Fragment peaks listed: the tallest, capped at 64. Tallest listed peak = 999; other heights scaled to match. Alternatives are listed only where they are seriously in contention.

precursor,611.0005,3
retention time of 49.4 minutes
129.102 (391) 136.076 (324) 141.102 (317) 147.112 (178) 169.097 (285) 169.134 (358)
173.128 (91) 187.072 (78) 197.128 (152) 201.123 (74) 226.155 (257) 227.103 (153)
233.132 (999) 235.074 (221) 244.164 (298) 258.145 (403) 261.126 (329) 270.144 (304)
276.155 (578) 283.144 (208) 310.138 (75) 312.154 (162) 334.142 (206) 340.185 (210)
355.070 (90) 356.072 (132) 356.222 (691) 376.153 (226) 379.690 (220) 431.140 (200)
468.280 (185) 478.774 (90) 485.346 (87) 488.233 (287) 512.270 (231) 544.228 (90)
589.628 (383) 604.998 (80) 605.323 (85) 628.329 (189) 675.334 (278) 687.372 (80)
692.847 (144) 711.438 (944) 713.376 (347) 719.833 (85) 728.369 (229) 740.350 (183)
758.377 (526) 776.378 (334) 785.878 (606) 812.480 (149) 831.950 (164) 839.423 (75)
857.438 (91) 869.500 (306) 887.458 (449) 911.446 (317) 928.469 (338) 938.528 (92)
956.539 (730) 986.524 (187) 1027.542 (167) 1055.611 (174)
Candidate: PATLEYTVSGTPELKPK
P(correct): 99%
Also possible: nothing close
Modifications: none; Theoretical neutral mass: 1829.9775 Da; Error: +1.2 ppm; Intensity explained: 46%; Bonds covered: 12 of 16; Taxon: Mus musculus; Measured neutral mass: 1829.980 Da; Termini: one end was not made by the enzyme; Stretches of unproven order: P1-A2, L4-E5, P12-E13, L14-K15
Assigned peaks: 147.112 = y1, 244.164 = y2, 485.346 = y4, 711.438 = y6, 356.222 = y6(2+), 812.480 = y7, 869.500 = y8, 956.539 = y9, 478.774 = y9(2+), 1055.611 = y10, 831.950 = y15(2+), 169.097 = b2, 270.144 = b3, 512.270 = b5, 675.334 = b6, 776.378 = b7, 129.102 = y1-H2O, 226.155 = y2-H2O, 938.528 = y9-H2O, 758.377 = b7-H2O, 857.438 = b8-H2O, 141.102 = a2, 604.998 = prec-H2O(3+), 605.323 = prec-NH3(3+), 340.185 = internal-PEL, 468.280 = internal-PELK, 136.076 = imm. Y

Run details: The sample was taken from Mus musculus. Conditions of this sample: extract: anion exchange (Resource Q) protein complex fraction, SDS-PAGE lane in-gel digest. Proteolysis: trypsin. Precursors were fragmented using HCD; instrument: Q Exactive.